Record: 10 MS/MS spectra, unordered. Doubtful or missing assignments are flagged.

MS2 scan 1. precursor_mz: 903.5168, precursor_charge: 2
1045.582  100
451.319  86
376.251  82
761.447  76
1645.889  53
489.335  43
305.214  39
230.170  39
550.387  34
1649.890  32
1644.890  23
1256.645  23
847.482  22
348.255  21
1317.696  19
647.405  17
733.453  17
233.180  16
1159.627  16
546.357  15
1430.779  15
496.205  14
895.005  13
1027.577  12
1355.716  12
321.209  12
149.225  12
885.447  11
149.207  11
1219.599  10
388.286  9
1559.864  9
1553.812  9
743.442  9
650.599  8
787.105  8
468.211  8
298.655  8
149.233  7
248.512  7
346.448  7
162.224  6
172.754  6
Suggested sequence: [TMTpro]-ALGTNPTN[Ammonia-loss]AEVK[TMTpro] [low]
Fragment matches:
cleaved tag	305.214
a1	348.255
b1	376.251
y1	451.319
b2	489.335
int(PTN[Ammonia-loss]AE)	496.205
b3	546.357
y2	550.387
b4	647.405
a5	733.453
b5-H2O	743.442
b5	761.447
y5	847.482
precursor-NH3 2+	895.005
y7-H2O	1027.577
y7	1045.582
y8	1159.627
b10	1256.645
y10	1317.696
b11	1355.716
y11	1430.779

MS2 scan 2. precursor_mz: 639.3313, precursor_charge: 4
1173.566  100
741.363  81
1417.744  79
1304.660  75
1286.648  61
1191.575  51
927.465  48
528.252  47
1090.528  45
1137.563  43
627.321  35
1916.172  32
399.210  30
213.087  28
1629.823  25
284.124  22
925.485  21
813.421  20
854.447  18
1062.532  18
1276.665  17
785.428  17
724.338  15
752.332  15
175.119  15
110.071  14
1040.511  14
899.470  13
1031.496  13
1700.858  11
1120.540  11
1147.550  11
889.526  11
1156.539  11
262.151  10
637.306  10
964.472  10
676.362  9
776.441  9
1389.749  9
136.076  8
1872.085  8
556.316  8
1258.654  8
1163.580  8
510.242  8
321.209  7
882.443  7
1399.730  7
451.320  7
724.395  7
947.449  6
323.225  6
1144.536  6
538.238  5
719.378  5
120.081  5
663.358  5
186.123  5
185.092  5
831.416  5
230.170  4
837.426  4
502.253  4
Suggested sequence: [TMTpro]-Q[Ammonia-loss]PYHNYTLLPDALNVEHSR [medium] / [TMTpro]-QPYHN[Ammonia-loss]YTLLPDALNVEHSR [very low]
These differ only in where the modification sits.
Fragment matches for the first candidate:
immonium H	110.071
immonium Y	136.076
y1	175.119
int(PD-CO)	185.092
int(PD)	213.087
y2	262.151
int(PDA)	284.124
y3	399.210
y4-H2O	510.242
y4	528.252
y5	627.321
b3	676.362
y6-NH3	724.338
y6	741.363
a4	785.428
b4	813.421
y7-NH3	837.426
y7	854.447
a5	899.470
y8	925.485
b5	927.465
y9	1040.511
a6	1062.532
b6	1090.528
y10-NH3	1120.540
y10	1137.563
a7	1163.580
b7-H2O	1173.566
b7	1191.575
a8	1276.665
b8-H2O	1286.648
b8	1304.660
a9	1389.749
b9-H2O	1399.730
b9	1417.744
b11	1629.823
b12	1700.858

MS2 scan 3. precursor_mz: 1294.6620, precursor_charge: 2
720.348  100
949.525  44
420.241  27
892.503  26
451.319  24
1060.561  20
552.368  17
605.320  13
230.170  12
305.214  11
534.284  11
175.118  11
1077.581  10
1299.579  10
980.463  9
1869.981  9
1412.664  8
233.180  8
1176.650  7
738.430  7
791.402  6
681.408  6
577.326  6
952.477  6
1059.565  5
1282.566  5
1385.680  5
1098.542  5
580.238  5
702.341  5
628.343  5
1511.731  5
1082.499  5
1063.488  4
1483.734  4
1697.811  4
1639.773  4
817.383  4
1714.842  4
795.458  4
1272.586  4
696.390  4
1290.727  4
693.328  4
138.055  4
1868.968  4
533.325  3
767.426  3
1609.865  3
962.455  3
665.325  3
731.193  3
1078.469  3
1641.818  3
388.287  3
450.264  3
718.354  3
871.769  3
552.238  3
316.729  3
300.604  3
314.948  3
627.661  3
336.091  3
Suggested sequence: [TMTpro]-DNADPYTW[Dioxidation]LVQGPGGETK[TMTpro] [fairly high]
Calculated mass: 2587.3051 Da | Mass error: +1.7 ppm | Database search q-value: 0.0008
Fragment matches:
cleaved tag	305.214
b1	420.241
y1	451.319
b2	534.284
y2	552.368
a3	577.326
int(PYTW[Dioxidation])	580.238
b3	605.320
y3	681.408
b4-H2O	702.341
b4	720.348
y4	738.430
y5	795.458
y6	892.503
y7	949.525
b6-H2O	962.455
b6	980.463
y8-H2O	1059.565
y8-NH3	1060.561
y8	1077.581
y9	1176.650
b8	1299.579
b9	1412.664
a10	1483.734
b10	1511.731
y14	1868.968

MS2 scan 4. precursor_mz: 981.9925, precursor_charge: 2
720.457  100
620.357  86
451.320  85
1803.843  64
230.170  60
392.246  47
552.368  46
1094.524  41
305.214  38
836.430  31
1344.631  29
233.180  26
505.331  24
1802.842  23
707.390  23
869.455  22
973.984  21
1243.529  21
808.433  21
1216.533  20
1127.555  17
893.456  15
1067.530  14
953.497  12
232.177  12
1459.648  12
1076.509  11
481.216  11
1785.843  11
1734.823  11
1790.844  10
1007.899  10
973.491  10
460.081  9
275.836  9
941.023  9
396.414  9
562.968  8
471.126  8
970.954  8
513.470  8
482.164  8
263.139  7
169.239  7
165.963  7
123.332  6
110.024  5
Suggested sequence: [+304.2071]-SLDSEGSNC[+45.9877]PATK[+304.2071] [fairly high]
Fragment matches:
cleaved tag	305.214
b1	392.246
y1	451.320
b2	505.331
y2	552.368
b3	620.357
b4	707.390
y4	720.457
a5	808.433
b5	836.430
y5	869.455
b6	893.456
b8-H2O	1076.509
b8	1094.524
y8	1127.555
b9	1243.529

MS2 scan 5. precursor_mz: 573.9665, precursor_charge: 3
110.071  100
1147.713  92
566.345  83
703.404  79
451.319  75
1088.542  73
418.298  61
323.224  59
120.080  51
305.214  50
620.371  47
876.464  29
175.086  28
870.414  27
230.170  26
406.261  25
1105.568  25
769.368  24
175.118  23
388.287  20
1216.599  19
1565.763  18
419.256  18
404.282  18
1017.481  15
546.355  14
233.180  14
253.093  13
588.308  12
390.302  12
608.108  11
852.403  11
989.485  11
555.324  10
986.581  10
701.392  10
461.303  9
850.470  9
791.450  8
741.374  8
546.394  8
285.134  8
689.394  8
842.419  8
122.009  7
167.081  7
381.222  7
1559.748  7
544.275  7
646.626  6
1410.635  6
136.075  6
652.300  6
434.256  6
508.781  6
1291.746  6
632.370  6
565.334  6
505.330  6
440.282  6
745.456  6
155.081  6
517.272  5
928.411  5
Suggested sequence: [+304.2071]-LW[+15.9949]C[+45.9877]TFHDK[+304.2071] [low]
Fragment matches:
immonium H	110.071
immonium F	120.080
int(HD)	253.093
int(FH)	285.134
cleaved tag	305.214
a1	390.302
b1	418.298
y1	451.319
y2	566.345
b2	620.371
y3	703.404
a3	741.374
b3	769.368
a4	842.419
y4	850.470
b4-H2O	852.403
b4	870.414
a5	989.485
b5	1017.481

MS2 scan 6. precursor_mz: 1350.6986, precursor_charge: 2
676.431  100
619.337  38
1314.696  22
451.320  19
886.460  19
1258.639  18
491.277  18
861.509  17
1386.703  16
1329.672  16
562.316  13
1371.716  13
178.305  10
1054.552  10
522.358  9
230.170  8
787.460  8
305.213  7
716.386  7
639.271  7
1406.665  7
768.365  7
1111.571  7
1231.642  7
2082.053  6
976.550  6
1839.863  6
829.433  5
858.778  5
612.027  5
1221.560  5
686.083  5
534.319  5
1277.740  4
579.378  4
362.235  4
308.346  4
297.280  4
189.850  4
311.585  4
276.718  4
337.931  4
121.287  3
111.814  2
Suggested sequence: [TMTpro]-GEAGPP[Oxidation]GPAGFAGPP[Oxidation]GADGQPGAK[TMTpro] [medium]
Fragment matches:
cleaved tag	305.213
b1	362.235
y1	451.320
b2	491.277
y2	522.358
a3	534.319
b3	562.316
y3	579.378
b4	619.337
y4	676.431
b5	716.386
y5-NH3	787.460
b6	829.433
y6	861.509
b7	886.460
y7	976.550
b9	1054.552
b10	1111.571
b11	1258.639
y11	1314.696
b12	1329.672
y12	1371.716
b13	1386.703
b18	1839.863
y20	2082.053

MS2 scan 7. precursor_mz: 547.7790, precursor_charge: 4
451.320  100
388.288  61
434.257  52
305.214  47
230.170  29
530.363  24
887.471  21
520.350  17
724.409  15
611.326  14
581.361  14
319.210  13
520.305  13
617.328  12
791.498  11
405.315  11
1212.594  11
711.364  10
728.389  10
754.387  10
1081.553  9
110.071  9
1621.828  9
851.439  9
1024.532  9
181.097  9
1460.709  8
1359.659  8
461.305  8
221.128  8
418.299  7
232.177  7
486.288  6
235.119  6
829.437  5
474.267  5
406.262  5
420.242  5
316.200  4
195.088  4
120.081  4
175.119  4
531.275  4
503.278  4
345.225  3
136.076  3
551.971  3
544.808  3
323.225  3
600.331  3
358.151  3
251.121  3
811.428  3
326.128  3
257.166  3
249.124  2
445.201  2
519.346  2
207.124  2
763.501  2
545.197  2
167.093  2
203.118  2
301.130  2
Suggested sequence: [TMTpro]-ENPT[Dehydrated]TFMGHYLHEVAR [medium] / [TMTpro]-ENPTT[Dehydrated]FMGHYLHEVAR [very low]
These differ only in where the modification sits.
Fragment matches for the first candidate:
immonium H	110.071
immonium F	120.081
immonium Y	136.076
y1	175.119
cleaved tag	305.214
int(MGH)	326.128
y3	345.225
int(GHY)	358.151
a1	406.262
b1	434.257
y4	474.267
a2	520.305
b2-NH3	531.275
y5	611.326
b4-NH3	711.364
y6	724.409
b4	728.389
b5-H2O	811.428
b5	829.437
y7	887.471
y8	1024.532
y9	1081.553
y10	1212.594
y11	1359.659
y12	1460.709

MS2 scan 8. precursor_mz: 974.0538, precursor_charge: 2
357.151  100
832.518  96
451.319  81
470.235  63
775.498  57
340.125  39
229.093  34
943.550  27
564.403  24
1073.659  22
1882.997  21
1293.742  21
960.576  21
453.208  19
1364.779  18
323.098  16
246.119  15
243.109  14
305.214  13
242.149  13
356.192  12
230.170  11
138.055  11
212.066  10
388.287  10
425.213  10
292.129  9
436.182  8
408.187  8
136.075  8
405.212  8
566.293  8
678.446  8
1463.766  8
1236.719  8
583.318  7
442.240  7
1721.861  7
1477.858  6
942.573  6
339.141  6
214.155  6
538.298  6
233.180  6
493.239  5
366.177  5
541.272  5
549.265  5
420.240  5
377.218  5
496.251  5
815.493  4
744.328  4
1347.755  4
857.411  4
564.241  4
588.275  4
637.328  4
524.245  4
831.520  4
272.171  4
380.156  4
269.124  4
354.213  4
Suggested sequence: NNQLIAGYLQGPNIK[TMTpro] [high]
Calculated mass: 1946.0910 Da | Mass error: +1.1 ppm | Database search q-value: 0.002
Fragment matches:
immonium Y	136.075
b2-NH3	212.066
int(QL-CO)	214.155
b2	229.093
int(QL)	242.149
int(NQ)	243.109
int(GPN)	269.124
int(AGY)	292.129
cleaved tag	305.214
b3-H2O	339.141
b3-NH3	340.125
int(NQL)	356.192
b3	357.151
int(YLQ)	405.212
a4	442.240
y1	451.319
b4-NH3	453.208
b4	470.235
y2	564.403
b5-NH3	566.293
b5	583.318
b6-NH3	637.328
y3	678.446
y4	775.498
y5-NH3	815.493
y5	832.518
b8-NH3	857.411
y6-NH3	943.550
y6	960.576
y7	1073.659
y8	1236.719
y9	1293.742
y10-NH3	1347.755
y10	1364.779
y11	1477.858

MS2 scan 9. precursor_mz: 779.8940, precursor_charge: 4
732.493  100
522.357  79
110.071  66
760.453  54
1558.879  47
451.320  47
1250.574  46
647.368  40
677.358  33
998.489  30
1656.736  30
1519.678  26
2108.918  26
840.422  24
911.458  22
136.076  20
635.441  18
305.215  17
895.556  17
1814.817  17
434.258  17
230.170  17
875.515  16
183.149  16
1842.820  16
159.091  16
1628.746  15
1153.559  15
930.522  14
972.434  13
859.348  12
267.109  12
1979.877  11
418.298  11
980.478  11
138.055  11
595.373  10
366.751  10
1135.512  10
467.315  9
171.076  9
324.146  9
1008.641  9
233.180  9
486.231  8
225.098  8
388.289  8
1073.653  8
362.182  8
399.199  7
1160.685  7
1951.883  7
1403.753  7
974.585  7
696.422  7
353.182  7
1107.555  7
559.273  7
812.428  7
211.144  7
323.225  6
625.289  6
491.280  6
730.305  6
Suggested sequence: [TMTpro]-EWGYASHN[Deamidated]GPDHWHELYPIAK[TMTpro] [fairly high]
Calculated mass: 3115.5437 Da | Mass error: +1.0 ppm | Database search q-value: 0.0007
Fragment matches:
immonium H	110.071
immonium Y	136.076
immonium W	159.091
int(PI-CO)	183.149
int(PI)	211.144
int(SH)	225.098
int(HE)	267.109
cleaved tag	305.215
int(HW)	324.146
y4 2+	366.751
b1	434.258
y1	451.320
y2	522.357
b7-H2O 2+	559.273
y3	635.441
b3	677.358
y4	732.493
a4	812.428
b4	840.422
y5	895.556
b5	911.458
b6-H2O	980.478
b6	998.489
y6	1008.641
b8	1250.574
b11	1519.678
a12	1628.746
b12	1656.736
a13	1814.817
b13	1842.820
a14	1951.883
b14	1979.877
b15	2108.918

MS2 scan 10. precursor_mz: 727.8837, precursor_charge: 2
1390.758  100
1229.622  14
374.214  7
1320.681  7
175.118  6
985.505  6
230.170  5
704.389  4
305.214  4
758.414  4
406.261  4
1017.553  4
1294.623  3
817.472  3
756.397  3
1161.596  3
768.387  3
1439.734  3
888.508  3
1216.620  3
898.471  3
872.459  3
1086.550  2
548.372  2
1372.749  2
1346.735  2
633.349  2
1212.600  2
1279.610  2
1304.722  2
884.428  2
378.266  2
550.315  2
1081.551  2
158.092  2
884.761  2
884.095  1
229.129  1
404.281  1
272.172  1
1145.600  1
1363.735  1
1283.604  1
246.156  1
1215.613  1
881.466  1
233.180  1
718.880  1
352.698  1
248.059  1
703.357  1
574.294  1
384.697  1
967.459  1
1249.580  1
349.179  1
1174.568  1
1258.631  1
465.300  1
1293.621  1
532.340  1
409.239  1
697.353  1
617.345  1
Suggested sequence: [TMTpro]-TSGM[Oxidation]ALAEQAR [high]
Calculated mass: 1453.7520 Da | Mass error: +0.6 ppm | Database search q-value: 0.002 | Specificity: one end was not made by the enzyme
Fragment matches:
y1-NH3	158.092
y1	175.118
y2-NH3	229.129
y2	246.156
cleaved tag	305.214
y3	374.214
a1	378.266
b1	406.261
a2	465.300
b3	550.315
y5	574.294
b4-CH4SO	633.349
b4	697.353
b5-CH4SO	704.389
precursor-H2O 2+	718.880
y7	758.414
b5	768.387
b6-CH4SO	817.472
b6	881.466
b7-CH4SO	888.508
y9-CH4SO	898.471
y10-CH4SO	985.505
b8-CH4SO	1017.553
b8	1081.551

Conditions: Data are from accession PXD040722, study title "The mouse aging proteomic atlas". Organism of origin: Mus musculus. Enzyme: trypsin. Instrument for these spectra: Orbitrap Fusion Lumos.